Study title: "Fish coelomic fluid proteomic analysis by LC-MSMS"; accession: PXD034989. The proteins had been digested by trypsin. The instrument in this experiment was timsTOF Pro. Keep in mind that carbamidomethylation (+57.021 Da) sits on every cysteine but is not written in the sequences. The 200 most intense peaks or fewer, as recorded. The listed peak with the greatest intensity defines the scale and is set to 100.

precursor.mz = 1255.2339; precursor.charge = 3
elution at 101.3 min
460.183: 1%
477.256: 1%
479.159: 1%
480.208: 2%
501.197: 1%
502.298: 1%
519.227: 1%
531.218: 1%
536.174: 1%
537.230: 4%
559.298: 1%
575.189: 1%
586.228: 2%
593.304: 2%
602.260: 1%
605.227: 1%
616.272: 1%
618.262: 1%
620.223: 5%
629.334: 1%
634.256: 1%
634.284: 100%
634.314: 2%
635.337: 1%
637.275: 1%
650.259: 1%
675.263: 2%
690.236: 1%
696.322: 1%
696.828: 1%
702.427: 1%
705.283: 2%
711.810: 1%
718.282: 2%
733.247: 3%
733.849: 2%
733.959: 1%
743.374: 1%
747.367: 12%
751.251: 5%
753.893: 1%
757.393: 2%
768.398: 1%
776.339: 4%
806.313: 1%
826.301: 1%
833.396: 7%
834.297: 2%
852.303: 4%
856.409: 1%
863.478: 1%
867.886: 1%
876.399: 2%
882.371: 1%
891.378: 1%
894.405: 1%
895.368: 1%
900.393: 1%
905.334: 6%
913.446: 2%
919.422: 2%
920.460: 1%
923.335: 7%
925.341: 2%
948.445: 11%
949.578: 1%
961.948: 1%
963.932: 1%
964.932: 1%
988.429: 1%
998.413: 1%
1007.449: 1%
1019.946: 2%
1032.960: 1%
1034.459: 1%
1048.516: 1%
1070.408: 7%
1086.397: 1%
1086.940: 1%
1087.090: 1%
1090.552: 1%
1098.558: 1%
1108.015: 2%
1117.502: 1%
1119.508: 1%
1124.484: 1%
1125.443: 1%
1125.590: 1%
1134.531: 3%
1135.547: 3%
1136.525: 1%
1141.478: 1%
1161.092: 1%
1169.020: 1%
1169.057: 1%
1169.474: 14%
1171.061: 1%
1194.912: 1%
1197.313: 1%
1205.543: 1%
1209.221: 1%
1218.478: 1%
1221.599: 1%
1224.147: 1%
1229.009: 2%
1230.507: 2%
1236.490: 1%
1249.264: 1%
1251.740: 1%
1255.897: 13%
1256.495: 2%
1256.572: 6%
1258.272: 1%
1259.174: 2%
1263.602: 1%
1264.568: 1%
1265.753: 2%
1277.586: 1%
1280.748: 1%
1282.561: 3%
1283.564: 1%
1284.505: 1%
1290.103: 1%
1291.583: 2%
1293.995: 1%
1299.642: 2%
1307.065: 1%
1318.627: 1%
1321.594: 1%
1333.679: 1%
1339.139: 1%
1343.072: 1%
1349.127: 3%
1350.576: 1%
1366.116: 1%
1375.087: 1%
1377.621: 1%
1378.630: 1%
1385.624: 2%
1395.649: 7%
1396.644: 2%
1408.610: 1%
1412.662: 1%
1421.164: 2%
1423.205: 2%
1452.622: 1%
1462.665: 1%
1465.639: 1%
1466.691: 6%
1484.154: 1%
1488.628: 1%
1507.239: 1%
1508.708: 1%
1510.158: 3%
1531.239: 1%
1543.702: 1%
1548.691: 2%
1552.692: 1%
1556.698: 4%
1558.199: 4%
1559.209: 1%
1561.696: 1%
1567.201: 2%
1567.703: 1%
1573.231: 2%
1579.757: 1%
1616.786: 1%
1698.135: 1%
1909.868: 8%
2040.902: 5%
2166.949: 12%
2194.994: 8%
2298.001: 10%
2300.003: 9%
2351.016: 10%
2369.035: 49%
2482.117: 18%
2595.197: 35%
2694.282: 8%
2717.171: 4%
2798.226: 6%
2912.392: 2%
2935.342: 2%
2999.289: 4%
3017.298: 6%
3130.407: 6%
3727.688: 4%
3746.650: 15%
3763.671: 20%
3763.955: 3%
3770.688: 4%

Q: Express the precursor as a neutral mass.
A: 3762.680 Da, obtained as 3 × (m/z − 1.00728).

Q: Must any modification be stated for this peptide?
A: No reportable modification.

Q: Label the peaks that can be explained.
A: 460.18 (internal AMQE) | 480.21 (y4) | 519.23 (y5-H2O) | 531.22 (internal LCEQ) | 537.23 (y5) | 616.27 (y6-H2O) | 620.22 (b7) | 634.28 (y6) | 696.32 (y13(2+)) | 696.83 (y13(2+) isotope) | 733.25 (b8-H2O) | 747.37 (y7) | 751.25 (b8) | 776.34 (y14(2+)) | 834.30 (b9-H2O) | 852.30 (b9) | 867.89 (y16-NH3(2+)) | 876.40 (y16(2+)) | 905.33 (b10-H2O) | 923.34 (b10) | 948.45 (y9) | 1019.95 (y19(2+)) | 1070.41 (b11) | 1117.50 (y11-NH3) | 1134.53 (y11) | 1141.48 (a12) | 1169.47 (b12) | 1264.57 (b13-H2O) | 1282.56 (b13) | 1283.56 (b13 isotope) | 1339.14 (y25-NH3(2+)) | 1377.62 (b14-H2O) | 1378.63 (b14-H2O isotope) | 1395.65 (b14) | 1396.64 (b14 isotope) | 1412.66 (y26-NH3(2+)) | 1421.16 (y26(2+)) | 1466.69 (b15) | 1507.24 (y28(2+)) | 1909.87 (y18) | 2166.95 (y20) | 2194.99 (b22-H2O) | 2298.00 (y21) | 2351.02 (y22-H2O) | 2369.04 (y22) | 2482.12 (y23) | 2595.20 (y24) | 2694.28 (y25) | 2717.17 (b26) | 2798.23 (b27-H2O) | 2912.39 (y27) | 2999.29 (b29-H2O) | 3017.30 (b29) | 3130.41 (b30) | 3763.67 (precursor)

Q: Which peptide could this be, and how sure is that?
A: GSDSDASMTAFVLIAMQEASSLCEQSVNSLPGSMDK - 99%

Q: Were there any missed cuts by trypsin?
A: No site was missed.

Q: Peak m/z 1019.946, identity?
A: The peak at m/z 1019.946 is assigned to y19(2+), which represents the last 19 residues (EASSLCEQSVNSLPGSMDK), charge 2+.